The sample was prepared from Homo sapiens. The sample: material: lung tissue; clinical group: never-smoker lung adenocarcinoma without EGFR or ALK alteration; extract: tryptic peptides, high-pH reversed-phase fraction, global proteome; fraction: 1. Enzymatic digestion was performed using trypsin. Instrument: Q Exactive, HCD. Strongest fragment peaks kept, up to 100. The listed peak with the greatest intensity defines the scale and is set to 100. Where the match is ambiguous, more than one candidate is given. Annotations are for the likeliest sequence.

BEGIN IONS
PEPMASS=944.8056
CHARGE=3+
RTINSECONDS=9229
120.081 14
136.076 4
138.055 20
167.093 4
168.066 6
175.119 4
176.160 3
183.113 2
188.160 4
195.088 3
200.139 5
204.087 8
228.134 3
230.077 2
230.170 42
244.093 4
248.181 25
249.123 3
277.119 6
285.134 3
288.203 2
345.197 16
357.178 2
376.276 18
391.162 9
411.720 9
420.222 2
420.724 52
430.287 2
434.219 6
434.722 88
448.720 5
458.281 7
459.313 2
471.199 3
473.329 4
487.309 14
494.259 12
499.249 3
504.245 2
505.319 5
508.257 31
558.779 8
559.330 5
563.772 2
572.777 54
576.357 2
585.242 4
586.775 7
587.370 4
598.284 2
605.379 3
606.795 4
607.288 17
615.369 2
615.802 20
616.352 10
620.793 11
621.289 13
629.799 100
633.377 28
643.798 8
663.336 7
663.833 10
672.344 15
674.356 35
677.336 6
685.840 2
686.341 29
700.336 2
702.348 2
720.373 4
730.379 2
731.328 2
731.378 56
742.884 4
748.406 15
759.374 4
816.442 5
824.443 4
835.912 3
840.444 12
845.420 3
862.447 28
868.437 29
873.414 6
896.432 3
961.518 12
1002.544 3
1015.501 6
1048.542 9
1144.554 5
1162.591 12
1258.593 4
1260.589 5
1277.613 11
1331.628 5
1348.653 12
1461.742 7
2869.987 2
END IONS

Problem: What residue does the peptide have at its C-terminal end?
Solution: Lysine, K.

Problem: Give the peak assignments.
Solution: 376.276 (y1); 505.319 (y2); 633.377 (y3); 748.406 (y4); 862.447 (y5); 961.518 (y6); 1048.542 (y7); 1162.591 (y8); 1277.613 (y9); 1348.653 (y10); 1461.742 (y11); 345.197 (b1); 458.281 (b2); 559.330 (b3); 674.356 (b4); 731.378 (b5); 868.437 (b6); 434.722 (b6++); 1015.501 (b7); 508.257 (b7++); 1144.554 (b8); 572.777 (b8++); 1258.593 (b9); 629.799 (b9++); 686.341 (b10++); 742.884 (b11++); 835.912 (b13++); 487.309 (y2-H2O); 615.369 (y3-H2O); 616.352 (y3-NH3); 845.420 (y5-NH3); 1260.589 (y9-NH3); 1331.628 (y10-NH3); 499.249 (b7-H2O++); 563.772 (b8-H2O++); 620.793 (b9-H2O++); 621.289 (b9-NH3++); 677.336 (b10-H2O++); 430.287 (a2); 840.444 (a6); 167.093 (internal GH-CO); 195.088 (internal GH); 200.139 (internal NI-CO); 228.134 (internal NI); 230.077 (internal DN); 244.093 (internal EN); 249.123 (internal FE-CO); 277.119 (internal FE); 285.134 (internal HF); 357.178 (internal ENI); 391.162 (internal FEN); 471.199 (internal GHFE); 504.245 (internal FENI); 120.081 (F immonium); 230.170 (intact tag)

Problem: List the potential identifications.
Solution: {"(+229.16)-DLTDGHFENILADNSVNDQT(+27.99)K(+229.16)": "high"}

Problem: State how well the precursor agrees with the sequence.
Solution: Compared with the calculated m/z (944.8066), the error amounts to -1.0 ppm.

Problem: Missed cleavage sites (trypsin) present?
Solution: None present.

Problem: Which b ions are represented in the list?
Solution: b1, b2, b3, b4, b5, b6, b7, b8, b9, b10, b11 and b13.